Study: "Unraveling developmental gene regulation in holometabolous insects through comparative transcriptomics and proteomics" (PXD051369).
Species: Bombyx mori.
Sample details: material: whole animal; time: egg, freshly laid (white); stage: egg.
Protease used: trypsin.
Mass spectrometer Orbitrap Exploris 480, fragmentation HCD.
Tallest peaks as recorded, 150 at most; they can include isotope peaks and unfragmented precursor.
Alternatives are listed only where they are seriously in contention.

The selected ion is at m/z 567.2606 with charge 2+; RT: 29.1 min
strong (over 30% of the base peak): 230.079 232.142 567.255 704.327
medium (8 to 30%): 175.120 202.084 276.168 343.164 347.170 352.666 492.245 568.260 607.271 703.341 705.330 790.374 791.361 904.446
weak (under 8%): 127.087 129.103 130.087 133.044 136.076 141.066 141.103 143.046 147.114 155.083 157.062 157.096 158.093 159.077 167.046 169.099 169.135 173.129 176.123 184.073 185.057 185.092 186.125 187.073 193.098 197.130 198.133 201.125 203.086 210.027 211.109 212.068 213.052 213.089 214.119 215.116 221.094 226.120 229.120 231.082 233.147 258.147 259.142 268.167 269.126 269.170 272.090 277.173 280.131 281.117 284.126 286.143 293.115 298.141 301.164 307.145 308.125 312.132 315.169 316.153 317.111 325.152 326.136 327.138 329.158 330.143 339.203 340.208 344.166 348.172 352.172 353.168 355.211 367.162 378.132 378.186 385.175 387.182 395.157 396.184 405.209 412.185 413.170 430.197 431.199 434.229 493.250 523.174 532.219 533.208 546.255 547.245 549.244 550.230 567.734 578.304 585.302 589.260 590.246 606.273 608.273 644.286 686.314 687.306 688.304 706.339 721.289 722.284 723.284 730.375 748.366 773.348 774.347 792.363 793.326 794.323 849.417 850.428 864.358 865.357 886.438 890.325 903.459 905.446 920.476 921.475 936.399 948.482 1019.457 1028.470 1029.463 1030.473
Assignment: NDLSPN[Deamidated]SETR
Est. probability: 0.99
Modified residues: deamidation on N6; Monoisotopic mass: 1132.4996 Da; Error: +6.2 ppm; Neutral mass: 1132.507 Da; Order taken from the database: N1-D2
Fragment matches: 158.093 (y1-17), 173.129 (LS-28 internal), 175.120 (y1), 176.123 (y1+i), 185.092 (SP internal), 201.125 (LS internal), 202.084 (a2), 203.086 (a2+i), 212.068 (b2-18), 213.052 (b2-17), 213.089 (PN[Deamidated] internal), 229.120 (DL internal), 230.079 (b2), 231.082 (b2+i), 259.142 (y2-17), 276.168 (y2), 277.173 (y2+i), 298.141 (DLS-18 internal), 315.169 (a3), 316.153 (DLS internal), 325.152 (b3-18), 326.136 (b3-17), 327.138 (b3-17+i), 343.164 (b3), 344.166 (b3+i), 352.666 (y6^2), 353.168 (y6^2+i), 387.182 (y7-18^2), 396.184 (y7^2), 405.209 (y3), 412.185 (b4-18), 413.170 (b4-17), 430.197 (b4), 431.199 (b4+i), 492.245 (y4), 493.250 (y4+i), 589.260 (y5-18), 590.246 (y5-17), 607.271 (y5), 608.273 (y5+i), 686.314 (y6-18), 687.306 (y6-17), 688.304 (y6-17+i), 704.327 (y6), 705.330 (y6+i), 706.339 (y6+2i), 773.348 (y7-18), 774.347 (y7-18+i), 791.361 (y7), 792.363 (y7+i), 886.438 (y8-18), 904.446 (y8), 905.446 (y8+i)